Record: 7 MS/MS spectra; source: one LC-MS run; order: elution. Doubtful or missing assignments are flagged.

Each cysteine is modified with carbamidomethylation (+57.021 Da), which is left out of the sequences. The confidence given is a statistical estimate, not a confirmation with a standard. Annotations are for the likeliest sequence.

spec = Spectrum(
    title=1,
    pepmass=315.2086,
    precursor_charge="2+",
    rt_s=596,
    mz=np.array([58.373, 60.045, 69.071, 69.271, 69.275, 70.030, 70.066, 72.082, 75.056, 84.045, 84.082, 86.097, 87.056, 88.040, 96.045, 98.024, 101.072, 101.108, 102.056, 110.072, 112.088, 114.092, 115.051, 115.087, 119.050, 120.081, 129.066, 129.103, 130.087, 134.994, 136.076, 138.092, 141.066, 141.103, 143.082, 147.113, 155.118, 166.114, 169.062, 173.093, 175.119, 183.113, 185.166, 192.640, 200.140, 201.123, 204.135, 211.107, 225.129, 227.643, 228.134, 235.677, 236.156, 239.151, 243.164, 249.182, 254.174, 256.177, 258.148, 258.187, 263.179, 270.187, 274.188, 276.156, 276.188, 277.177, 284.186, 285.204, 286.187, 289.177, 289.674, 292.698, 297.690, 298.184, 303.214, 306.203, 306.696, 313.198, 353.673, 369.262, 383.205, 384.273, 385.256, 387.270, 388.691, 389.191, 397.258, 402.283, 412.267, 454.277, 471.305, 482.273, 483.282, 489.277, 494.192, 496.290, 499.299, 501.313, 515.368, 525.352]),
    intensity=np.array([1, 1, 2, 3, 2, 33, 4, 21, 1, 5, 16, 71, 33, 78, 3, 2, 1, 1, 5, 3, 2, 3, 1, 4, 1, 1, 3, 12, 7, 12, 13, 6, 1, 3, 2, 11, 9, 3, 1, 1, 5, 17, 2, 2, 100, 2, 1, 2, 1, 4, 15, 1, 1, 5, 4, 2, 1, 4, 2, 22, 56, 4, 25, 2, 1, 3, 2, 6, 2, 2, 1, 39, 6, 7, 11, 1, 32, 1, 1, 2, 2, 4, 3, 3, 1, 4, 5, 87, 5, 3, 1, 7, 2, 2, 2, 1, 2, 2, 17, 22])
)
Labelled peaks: no ion series assigned
Call: none found
Precursor neutral mass: 628.403 Da

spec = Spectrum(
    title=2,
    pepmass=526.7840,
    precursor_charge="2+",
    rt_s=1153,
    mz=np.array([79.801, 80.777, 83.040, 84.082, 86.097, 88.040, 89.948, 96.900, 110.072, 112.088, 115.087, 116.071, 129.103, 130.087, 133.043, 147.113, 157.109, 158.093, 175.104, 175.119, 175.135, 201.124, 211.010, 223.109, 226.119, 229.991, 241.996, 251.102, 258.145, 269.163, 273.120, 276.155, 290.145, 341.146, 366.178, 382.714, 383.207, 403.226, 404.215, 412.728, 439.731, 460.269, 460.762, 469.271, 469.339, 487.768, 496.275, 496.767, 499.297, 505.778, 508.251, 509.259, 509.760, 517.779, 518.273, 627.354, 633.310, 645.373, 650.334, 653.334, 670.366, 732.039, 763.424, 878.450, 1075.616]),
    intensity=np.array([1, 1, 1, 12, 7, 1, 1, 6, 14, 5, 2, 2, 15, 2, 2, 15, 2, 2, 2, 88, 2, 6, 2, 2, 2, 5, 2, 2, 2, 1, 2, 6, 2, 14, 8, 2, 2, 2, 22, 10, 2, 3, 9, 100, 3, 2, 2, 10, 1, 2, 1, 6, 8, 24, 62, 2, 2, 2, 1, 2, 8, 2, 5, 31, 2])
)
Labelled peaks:
y1 +R	175.119
y2 +D	290.145
y3 +I	403.226
y6^2 +HQR	412.728
y7^2 +L	469.271
b3 +DLH	366.178
b5 +QR	650.334
b6 +I	763.424
b7 +D	878.450
b7^2	439.731
y1-18	157.109
y1-17	158.093
y2-17	273.120
y5-17	670.366
y6-17^2	404.215
y7-18^2	460.269
y7-17^2	460.762
b5-17	633.310
a1	88.040
a2	201.124
p-18^2	517.779
p-17^2	518.273
Imm-L/I	86.097
Imm-H	110.072
Imm-R-17	112.088
Call: DLHQRIDR
Confidence: 80%
Precursor neutral mass: 1051.553 Da

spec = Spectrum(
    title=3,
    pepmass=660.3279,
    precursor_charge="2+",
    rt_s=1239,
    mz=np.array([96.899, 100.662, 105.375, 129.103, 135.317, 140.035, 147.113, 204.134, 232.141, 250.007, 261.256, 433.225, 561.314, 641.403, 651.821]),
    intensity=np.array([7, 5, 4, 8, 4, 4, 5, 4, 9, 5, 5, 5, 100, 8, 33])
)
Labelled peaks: no ion series assigned
Call: no confident match
Precursor neutral mass: 1318.641 Da

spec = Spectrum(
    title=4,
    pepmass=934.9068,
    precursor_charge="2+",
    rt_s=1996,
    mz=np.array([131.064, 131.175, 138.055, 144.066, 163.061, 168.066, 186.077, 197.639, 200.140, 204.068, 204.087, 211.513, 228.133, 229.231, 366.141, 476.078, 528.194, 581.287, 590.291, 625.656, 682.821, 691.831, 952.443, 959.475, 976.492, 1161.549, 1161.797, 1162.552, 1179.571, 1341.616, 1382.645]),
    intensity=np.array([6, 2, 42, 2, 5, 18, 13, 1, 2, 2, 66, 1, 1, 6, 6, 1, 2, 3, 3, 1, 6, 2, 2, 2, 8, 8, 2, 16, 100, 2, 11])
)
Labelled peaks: no ion series assigned
Call: not identified
Precursor neutral mass: 1867.799 Da

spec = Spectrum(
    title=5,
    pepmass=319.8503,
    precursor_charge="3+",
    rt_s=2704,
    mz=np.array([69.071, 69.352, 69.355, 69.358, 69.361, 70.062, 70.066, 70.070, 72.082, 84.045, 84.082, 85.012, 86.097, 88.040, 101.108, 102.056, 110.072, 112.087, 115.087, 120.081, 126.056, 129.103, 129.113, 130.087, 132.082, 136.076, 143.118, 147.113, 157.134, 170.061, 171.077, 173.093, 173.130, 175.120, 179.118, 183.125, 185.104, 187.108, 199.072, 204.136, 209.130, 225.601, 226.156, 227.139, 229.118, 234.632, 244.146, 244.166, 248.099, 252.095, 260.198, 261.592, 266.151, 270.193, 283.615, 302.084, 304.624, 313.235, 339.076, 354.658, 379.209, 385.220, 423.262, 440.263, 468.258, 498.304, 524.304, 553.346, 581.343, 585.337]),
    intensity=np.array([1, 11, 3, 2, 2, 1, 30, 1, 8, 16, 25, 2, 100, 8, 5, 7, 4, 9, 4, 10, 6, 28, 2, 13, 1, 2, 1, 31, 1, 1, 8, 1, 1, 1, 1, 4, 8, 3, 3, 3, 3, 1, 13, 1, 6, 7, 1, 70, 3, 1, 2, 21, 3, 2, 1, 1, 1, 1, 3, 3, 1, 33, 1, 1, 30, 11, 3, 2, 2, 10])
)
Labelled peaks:
y1 +K	147.113
y2 +P	244.166
y3^2 +E	187.108
b2 +RI	270.193
b3^2 +S	179.118
b5 +EV	585.337
y1-18	129.103
y1-17	130.087
y2-18	226.156
y2-17	227.139
b4-18	468.258
b4-18^2	234.632
a1	129.113
int(EV)	229.118
Imm-P	70.066
Imm-V	72.082
Imm-E-18	84.045
Imm-K-17	84.082
Imm-L/I	86.097
Imm-K	101.108
Imm-E	102.056
Imm-R-17	112.087
Call: RISEVEPK
Confidence: 65%
Precursor neutral mass: 956.529 Da

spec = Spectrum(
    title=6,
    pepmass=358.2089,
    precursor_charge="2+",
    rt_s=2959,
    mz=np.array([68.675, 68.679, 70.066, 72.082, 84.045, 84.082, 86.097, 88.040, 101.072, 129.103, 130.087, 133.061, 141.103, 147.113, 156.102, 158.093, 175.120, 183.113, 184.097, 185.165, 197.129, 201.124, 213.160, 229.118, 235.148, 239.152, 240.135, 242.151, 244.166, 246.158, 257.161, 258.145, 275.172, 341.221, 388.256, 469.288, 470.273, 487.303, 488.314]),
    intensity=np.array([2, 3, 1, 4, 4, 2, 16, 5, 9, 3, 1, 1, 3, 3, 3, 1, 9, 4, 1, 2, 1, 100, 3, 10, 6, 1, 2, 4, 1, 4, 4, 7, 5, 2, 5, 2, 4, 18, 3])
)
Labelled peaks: no ion series assigned
Call: unknown
Precursor neutral mass: 714.403 Da

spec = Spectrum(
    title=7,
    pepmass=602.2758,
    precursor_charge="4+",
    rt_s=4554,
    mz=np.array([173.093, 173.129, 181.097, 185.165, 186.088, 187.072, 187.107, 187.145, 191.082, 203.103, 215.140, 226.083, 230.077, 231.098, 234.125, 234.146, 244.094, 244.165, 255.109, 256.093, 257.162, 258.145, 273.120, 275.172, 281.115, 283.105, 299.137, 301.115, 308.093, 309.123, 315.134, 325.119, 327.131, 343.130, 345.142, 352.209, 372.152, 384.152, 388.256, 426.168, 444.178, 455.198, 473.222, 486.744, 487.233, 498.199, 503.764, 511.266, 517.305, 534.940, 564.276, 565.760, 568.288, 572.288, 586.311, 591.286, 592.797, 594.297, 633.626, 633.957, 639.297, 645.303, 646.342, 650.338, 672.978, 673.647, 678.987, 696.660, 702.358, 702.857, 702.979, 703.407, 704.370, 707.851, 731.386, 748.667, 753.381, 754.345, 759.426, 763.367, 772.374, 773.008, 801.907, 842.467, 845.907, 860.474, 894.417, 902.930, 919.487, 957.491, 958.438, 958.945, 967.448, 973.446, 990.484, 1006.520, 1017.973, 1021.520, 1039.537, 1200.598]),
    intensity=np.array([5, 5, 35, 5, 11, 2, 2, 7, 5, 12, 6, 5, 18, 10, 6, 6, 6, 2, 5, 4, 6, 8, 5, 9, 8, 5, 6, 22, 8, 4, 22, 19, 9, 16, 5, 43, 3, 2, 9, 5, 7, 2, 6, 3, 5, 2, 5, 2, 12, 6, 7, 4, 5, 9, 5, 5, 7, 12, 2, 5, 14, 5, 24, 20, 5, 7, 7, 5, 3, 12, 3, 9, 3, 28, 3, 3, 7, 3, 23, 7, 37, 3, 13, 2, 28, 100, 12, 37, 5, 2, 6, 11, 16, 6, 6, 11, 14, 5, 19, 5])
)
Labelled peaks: no ion series assigned
Call: no peptide assigned
Precursor neutral mass: 2405.074 Da

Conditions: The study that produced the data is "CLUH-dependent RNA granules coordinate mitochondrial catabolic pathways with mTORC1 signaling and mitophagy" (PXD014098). The sample was taken from Mus musculus. Sample details: material: primary hepatocytes; genotype: liver-specific Cluh knockout. Enzymatic digestion was performed using trypsin. Note that the data were acquired on Q Exactive with HCD fragmentation.